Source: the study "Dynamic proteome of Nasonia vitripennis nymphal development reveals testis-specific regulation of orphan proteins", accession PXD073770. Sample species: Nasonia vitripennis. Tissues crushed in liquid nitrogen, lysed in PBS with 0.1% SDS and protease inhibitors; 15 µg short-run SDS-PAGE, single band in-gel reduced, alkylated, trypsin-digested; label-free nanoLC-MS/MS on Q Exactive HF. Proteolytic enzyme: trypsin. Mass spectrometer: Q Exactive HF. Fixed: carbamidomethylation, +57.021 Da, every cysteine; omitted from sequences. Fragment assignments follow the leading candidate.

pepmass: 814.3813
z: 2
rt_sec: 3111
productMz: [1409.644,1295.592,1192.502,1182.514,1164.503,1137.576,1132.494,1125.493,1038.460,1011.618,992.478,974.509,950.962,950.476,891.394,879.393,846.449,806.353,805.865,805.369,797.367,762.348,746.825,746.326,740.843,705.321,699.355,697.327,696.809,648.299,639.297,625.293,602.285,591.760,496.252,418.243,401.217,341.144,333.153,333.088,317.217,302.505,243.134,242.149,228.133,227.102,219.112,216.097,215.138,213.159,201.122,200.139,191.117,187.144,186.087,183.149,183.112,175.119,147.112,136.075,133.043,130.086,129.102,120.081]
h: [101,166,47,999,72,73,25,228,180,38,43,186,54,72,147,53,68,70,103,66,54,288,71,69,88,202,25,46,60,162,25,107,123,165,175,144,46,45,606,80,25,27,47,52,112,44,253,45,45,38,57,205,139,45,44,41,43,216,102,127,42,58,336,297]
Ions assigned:
175.12	y1 +R
496.25	y4 +YGT
625.29	y5 +E
762.35	y6 +H
891.39	y7 +E
1038.46	y8 +F
1125.49	y9 +S
1182.51	y10 +G
591.76	y10^2
1409.64	y12 +NI
705.32	y12^2
740.84	y13^2 +A
219.11	b2 +FA
333.15	b3 +N
1132.49	b10
1164.50	y10-H2O
639.30	y11-H2O^2
696.81	y12-NH3^2
191.12	a2
805.37	precursor-H2O^2
805.87	precursor-NH3^2
186.09	internal-AN
200.14	internal-NI-CO
228.13	internal-NI
120.08	Imm-F
136.08	Imm-Y
Ranked matches:
1. FANIGSFEHEYGTR | almost certain
Modifications: none
Intensity explained: 64%
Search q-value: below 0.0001
Precursor neutral mass: 1626.748 Da
Order taken from the database: Y11-T13